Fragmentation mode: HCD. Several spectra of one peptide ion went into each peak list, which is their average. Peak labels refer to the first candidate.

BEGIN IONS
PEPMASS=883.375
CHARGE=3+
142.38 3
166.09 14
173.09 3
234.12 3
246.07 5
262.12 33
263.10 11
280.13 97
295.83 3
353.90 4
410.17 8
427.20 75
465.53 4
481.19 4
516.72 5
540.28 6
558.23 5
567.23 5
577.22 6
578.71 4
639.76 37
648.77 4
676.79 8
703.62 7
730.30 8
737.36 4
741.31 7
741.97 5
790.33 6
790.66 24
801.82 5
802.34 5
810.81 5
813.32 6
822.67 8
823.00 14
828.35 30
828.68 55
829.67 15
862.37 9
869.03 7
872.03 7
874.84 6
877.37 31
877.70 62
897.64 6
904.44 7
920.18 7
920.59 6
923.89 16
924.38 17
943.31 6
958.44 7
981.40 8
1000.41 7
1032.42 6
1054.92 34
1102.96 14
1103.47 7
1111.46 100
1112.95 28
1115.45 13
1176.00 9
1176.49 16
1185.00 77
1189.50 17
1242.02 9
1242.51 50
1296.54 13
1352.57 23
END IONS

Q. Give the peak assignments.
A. 166.09 -> y1, 173.09 -> internal TA, 262.12 -> y2-H2O, 263.10 -> y2-NH3, 280.13 -> y2, 410.17 -> y3-NH3, 427.20 -> y3, 540.28 -> y4, 577.22 -> b5, 676.79 -> y10^2, 802.34 -> y6, 877.37 -> prec-H2O^3, 877.70 -> prec-NH3^3, 923.89 -> b16^2, 924.38 -> b16^2 isotope, 958.44 -> y7, 981.40 -> b17^2, 1032.42 -> b10, 1054.92 -> b18^2, 1102.96 -> b19-NH3^2, 1103.47 -> b19-NH3^2 isotope, 1111.46 -> b19^2, 1115.45 -> b11-H2O, 1176.00 -> b20-H2O^2, 1176.49 -> b20-NH3^2, 1185.00 -> b20^2, 1189.50 -> y9, 1242.02 -> b21^2, 1296.54 -> b12, 1352.57 -> y10

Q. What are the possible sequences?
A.
* VTNM(ox)DPADTATYYC(cam)ARDM(ox)IFNF (0.98)

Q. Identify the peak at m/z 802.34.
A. The peak at m/z 802.34 is y6: the last 6 residues (DMIFNF), charge 1+.

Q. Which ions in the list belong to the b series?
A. b5, b10, b12, b16, b17, b18, b19, b20 and b21.

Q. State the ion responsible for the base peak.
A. Identity of m/z 1111.46: b19^2 - the first 19 residues (VTNMDPADTATYYCARDMI), charge 2+.

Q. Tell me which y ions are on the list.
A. y1, y2, y3, y4, y6, y7, y9 and y10.